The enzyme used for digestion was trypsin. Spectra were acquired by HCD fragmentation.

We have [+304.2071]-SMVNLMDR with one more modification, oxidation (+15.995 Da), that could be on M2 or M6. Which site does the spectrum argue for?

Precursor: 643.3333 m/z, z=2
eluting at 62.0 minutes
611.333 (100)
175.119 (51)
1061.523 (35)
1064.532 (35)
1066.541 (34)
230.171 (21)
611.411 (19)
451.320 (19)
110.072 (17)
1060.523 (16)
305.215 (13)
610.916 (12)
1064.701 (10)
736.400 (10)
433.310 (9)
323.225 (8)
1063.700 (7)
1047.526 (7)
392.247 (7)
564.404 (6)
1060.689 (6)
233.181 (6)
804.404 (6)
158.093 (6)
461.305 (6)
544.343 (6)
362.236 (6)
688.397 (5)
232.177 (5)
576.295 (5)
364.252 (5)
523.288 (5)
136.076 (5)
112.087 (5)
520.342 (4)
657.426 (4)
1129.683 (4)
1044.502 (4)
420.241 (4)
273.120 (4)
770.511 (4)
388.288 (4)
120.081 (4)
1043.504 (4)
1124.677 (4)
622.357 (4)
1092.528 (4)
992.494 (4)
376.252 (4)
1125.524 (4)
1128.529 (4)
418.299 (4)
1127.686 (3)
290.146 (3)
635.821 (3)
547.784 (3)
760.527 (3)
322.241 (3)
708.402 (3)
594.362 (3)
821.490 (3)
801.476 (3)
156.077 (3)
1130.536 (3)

Modified at M6: [+304.2071]-SMVNLM[+15.9949]DR. b(2) at 523.288, b(3) at 622.357 and b(4) at 736.400: consistent with M6, not with M2.

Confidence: very high
Peak assignments: 611.333 -> parent-CH4SO²⁺, 175.119 -> y(1), 305.215 -> cleaved tag, 736.400 -> b(4), 392.247 -> b(1), 158.093 -> y(1)-NH3, 364.252 -> a(1), 523.288 -> b(2), 112.087 -> immonium R-NH3, 273.120 -> y(2)-NH3, 622.357 -> b(3), 290.146 -> y(2), 708.402 -> a(4), 594.362 -> a(3)